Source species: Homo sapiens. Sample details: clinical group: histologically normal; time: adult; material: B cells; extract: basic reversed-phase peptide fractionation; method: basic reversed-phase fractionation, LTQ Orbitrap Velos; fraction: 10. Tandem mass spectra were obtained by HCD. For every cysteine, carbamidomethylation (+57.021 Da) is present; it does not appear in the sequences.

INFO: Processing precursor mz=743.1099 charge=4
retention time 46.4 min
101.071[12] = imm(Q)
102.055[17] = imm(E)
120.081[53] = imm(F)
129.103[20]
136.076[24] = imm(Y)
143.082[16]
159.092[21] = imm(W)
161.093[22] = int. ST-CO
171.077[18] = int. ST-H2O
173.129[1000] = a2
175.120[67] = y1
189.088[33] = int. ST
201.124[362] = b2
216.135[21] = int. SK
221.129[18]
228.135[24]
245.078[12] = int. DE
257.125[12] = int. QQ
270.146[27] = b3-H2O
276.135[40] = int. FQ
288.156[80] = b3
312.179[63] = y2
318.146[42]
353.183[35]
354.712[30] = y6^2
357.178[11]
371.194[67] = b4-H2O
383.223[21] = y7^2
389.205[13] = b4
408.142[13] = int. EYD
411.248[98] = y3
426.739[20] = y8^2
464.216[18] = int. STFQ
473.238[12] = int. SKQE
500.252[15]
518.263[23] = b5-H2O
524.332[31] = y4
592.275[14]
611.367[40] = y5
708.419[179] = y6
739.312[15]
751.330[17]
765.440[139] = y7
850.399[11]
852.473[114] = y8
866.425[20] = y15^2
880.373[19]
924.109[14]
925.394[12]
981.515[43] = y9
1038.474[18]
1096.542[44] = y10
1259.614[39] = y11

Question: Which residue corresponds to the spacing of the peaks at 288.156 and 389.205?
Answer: The residue matching the gap of 101.049 is threonine (T), residue mass 101.048.

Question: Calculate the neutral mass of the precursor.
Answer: The m/z less the proton mass (1.00728), all multiplied by 4, is 2968.410 Da.

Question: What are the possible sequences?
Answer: SLSTFQQM[Oxidation]WISKQEYDESGPSIVHR
Assignment confidence: 99%
Other possibilities: none in contention

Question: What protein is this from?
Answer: Actin, cytoplasmic 2 (ACTG1, P63261), residues 348 to 372; it is shared, with other genes numbering 6.

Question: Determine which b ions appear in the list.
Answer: b2, b3 and b4.

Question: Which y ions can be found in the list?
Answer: y1, y2, y3, y4, y5, y6, y7, y8, y9, y10, y11 and y15.